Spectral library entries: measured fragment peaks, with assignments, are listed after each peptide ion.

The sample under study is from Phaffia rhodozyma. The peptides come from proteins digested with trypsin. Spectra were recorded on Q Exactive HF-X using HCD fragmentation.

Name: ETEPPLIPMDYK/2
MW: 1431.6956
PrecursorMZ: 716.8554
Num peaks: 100
110.071 256
115.087 107
119.381 87
120.081 618
129.102 424 y1-H2O
130.086 137 y1-NH3
136.076 428 Y immonium
143.118 99
144.584 97
147.113 324 y1
159.092 87
160.178 90
171.112 90
175.119 230
178.339 87
178.402 88
181.061 94
183.149 120
185.092 172
195.076 169
199.180 144
199.924 92
200.074 88
200.431 87
201.123 103
203.102 161 a2
211.144 187
213.087 368 b2-H2O
216.097 275
219.149 131
225.758 108
225.870 116
226.153 104
227.102 116
227.175 102
229.118 100
231.098 274 b2
233.129 90
242.149 223
246.156 397
249.123 201
256.628 89
256.872 90
258.144 163
277.119 93
294.634 96
295.496 105
308.196 109 internal-PPL
310.176 653 y2
331.168 98
339.166 120
342.129 169 b3-H2O
344.126 171 internal-PMD
393.286 107
400.941 104
401.061 96
401.275 96
401.608 100
402.187 106
421.207 106
421.279 260 internal-PPLI
439.182 90 b4-H2O
485.234 424
488.761 253 y8++
537.289 836 y9++
577.484 101
577.542 106
589.292 112
646.341 98
649.851 88
653.294 999 y5
690.358 96
712.882 89
712.953 97
713.743 91
714.685 91
714.885 103
747.343 120
764.400 430
766.379 190 y6
776.387 100
777.392 172
890.473 91
902.034 92
902.849 98
904.280 106
904.557 99
976.517 478 y8
978.505 177
1073.567 525 y9
1076.576 97
1077.575 263
1142.578 189
1177.969 99
1178.419 151
1178.564 96
1181.122 93
1181.609 95
1181.789 119
1392.687 92
Probability correct: 99%

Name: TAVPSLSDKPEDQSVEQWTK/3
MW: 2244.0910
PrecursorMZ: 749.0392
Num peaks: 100
120.081 130
129.102 143 y1-H2O
136.076 33
145.097 256 a2
147.113 59 y1
157.097 87 internal-PS-CO
159.092 53 W immonium
167.082 55 internal-PS-H2O
169.134 51 internal-VP-CO
173.092 999 b2
173.128 20 internal-SL-CO
175.119 36
185.092 137 internal-PS
197.129 40 internal-VP
199.144 22
201.123 38 internal-SL
212.103 42
216.804 43
225.099 26
226.119 49
227.139 145
244.129 51 internal-DK
247.129 24
248.160 93 y2
249.160 25
272.160 182 b3
280.165 60 internal-PSL-H2O
282.181 21
298.177 48 internal-PSL
331.161 37 internal-SDK
342.130 22 internal-PED
367.199 22
385.208 37 internal-PSLS
434.239 94 y3
436.229 23
437.185 27
464.736 24
468.230 20
476.734 102
482.224 37
500.235 166 internal-PSLSD
562.299 58 y4
618.296 40
628.330 135 internal-PSLSDK
652.655 20
652.980 67
658.653 315 y17+++
658.987 431 y17+++ isotope
664.322 64
673.815 47 y11++
691.341 102 y5
701.406 43
737.862 58 y12++
738.362 61 y12++ isotope
770.858 32
790.411 41 y6
792.386 27
795.374 38 y13++
800.472 24
829.395 23
830.383 32 y14-NH3++
838.891 140 y14++
855.413 46
877.441 94 y7
886.420 22 y15-H2O++
890.437 20
895.434 140 y15++
920.533 20
928.457 136
929.943 29 y16-H2O++
938.949 208 y16++
943.941 25
952.463 141
963.539 48
969.456 62
978.473 59 y17-H2O++
978.969 82 y17-NH3++
987.476 566 y17++
988.096 20
989.501 22
1005.501 77 y8
1037.010 27 y18++
1037.511 52 y18++ isotope
1097.501 36
1098.504 61
1120.521 39 y9
1122.521 23
1138.542 22
1249.562 21 y10
1251.557 26
1265.618 30
1292.613 25
1293.621 38
1318.636 46
1328.608 26 y11-H2O
1346.623 285 y11
1412.656 40
1474.713 34 y12
1540.706 23
1603.342 21
Probability correct: 99%

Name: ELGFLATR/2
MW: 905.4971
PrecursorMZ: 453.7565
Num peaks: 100
110.072 72
115.051 33
120.081 999 F immonium
127.087 45
129.066 54
129.102 86
130.065 39
130.086 31
131.019 31
132.081 52
136.076 85
140.143 41
145.097 270 internal-AT-CO
147.113 84
158.092 60 y1-NH3
159.091 79
173.092 129 internal-AT
173.129 50
175.119 279 y1
177.102 228 internal-GF-CO
183.149 43
184.073 60
187.086 88
187.144 41
197.128 261
201.123 36
203.121 39
205.097 72 internal-GF
209.165 34
211.144 37
215.139 579 a2
217.087 59
217.099 33
217.134 30
221.128 219
225.123 177 b2-H2O
233.165 156 internal-FL-CO
243.134 76 b2
244.166 30
245.129 65
246.123 167
249.124 31
254.150 46
256.846 28
256.863 29
257.373 35
259.140 46 y2-NH3
260.197 45
261.160 33 internal-FL
274.118 111
276.167 130 y2
294.856 30
295.507 28
318.181 34 internal-LGF
322.249 41
329.194 28 y3-H2O
330.178 33 y3-NH3
341.219 86
342.682 30
347.203 521 y3
357.068 39
357.250 44
358.067 136
358.211 79
359.066 71
360.157 61
361.082 47
371.188 31
379.675 47
401.219 132
401.419 30
402.228 34
405.229 47
429.212 84 b4-H2O
435.332 269
442.278 40 y4-H2O
444.284 32
460.287 574 y4
460.323 32
476.855 33
478.761 29
529.310 32
534.271 99
539.329 80
569.291 36
586.312 58
607.356 101 y5
617.402 53
618.404 151
633.338 245
647.350 35 y6-NH3
658.414 89
664.377 698 y6
712.286 31
733.437 42
759.378 38
777.463 53 y7
804.470 31
901.647 38
901.965 33
Probability correct: 99%

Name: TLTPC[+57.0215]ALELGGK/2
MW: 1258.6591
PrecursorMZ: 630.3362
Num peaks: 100
110.072 249
120.081 185
129.102 291 y1-H2O
130.086 59 y1-NH3
136.076 511
143.118 143
147.113 200 y1
155.081 101
157.133 66
159.076 63
159.092 60
160.066 76
166.086 81
171.076 65
171.113 200
173.092 77
173.128 59
175.119 231
184.073 56
185.092 86
187.144 952 a2
199.180 83
200.140 63
212.103 64
213.086 68
215.139 926 b2
225.741 52
226.118 53
228.134 89 internal-LGG
230.095 61
235.119 94
239.114 125
244.165 214
256.860 52
258.090 129
261.156 98 y3
270.181 54
288.133 104
294.898 53
302.303 56
316.186 186 b3
342.002 56
353.156 103
374.240 144 y4
400.198 206
400.747 57
402.244 148
424.222 90 y8++
466.239 81
472.747 802 y9++
476.729 115
476.988 64
498.251 92
503.283 64 y5
512.247 72
514.266 145 y10-H2O++
523.270 182 y10++
533.286 81
543.769 67
571.253 80 internal-PC[+57.0215]ALE
577.051 53
578.952 60
590.306 258
598.331 90
602.546 69
616.366 104 y6
677.340 232
687.404 191 y7
712.251 53
712.530 62
712.745 61
713.326 121
713.550 53
714.862 52
716.349 94
734.360 999
757.365 154
800.444 67
803.423 79
812.388 99
837.424 59
847.440 466 y8
855.427 84
869.411 78
901.897 62
901.991 62
902.305 55
902.709 53
918.483 54
920.430 98
944.487 742 y9
952.454 138
976.485 79
1023.486 116
1041.505 187
1045.537 216 y10
1178.291 81
1179.991 53
1181.072 58
1181.681 67
Probability correct: 99%

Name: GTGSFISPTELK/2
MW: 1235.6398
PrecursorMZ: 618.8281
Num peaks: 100
110.071 193
113.071 56
116.071 121
120.081 743 F immonium
129.102 325 y1-H2O
130.086 135 y1-NH3
131.081 253 a2
136.076 202
141.066 130 b2-H2O
141.102 89
144.467 59
147.113 249 y1
157.097 69 internal-SP-CO
159.076 275 b2
159.092 52
169.097 119
171.076 85
173.092 52
173.128 92 internal-IS-CO
175.119 127
183.149 53
185.092 56 internal-SP
187.144 175
198.087 206 b3-H2O
201.123 442 internal-IS
204.134 53
207.112 72 internal-SF-CO
211.144 76
215.138 106
217.082 53
218.149 77
225.467 58
225.744 52
226.256 54
228.098 56
228.134 52
229.118 151
233.165 113
235.107 69 internal-SF
237.123 94
240.133 55
256.890 54
257.123 71
257.403 52
258.108 109
260.197 133 y2
274.118 142 internal-GSF-H2O
285.119 74 b4-H2O
286.139 71 internal-SPT
290.184 55
292.128 55 internal-GSF
298.155 76
303.130 92 b4
328.149 68 internal-PTE
343.140 65
358.159 75
359.182 77
371.134 84
373.208 58
376.187 119
388.218 250
401.214 57
404.193 69
408.235 59
414.176 67
415.182 128 internal-SPTE
432.188 126 b5-H2O
441.233 53 internal-PTEL
472.263 81
508.276 60
528.265 70
540.303 131
545.270 79 b6-H2O
547.317 57
553.369 65
554.372 347
572.267 55
579.362 72
580.365 73
581.273 53
587.339 483 y5
656.358 78 y6-H2O
674.371 999 y6
712.816 60
746.414 77
747.419 122
787.455 553 y7
793.434 61
807.406 66
860.500 60
878.448 56
901.647 51
902.039 53
934.523 323 y8
980.527 59
1021.550 62 y9
1078.578 165 y10
1177.832 71
1178.417 51
1181.757 60
Probability correct: 99%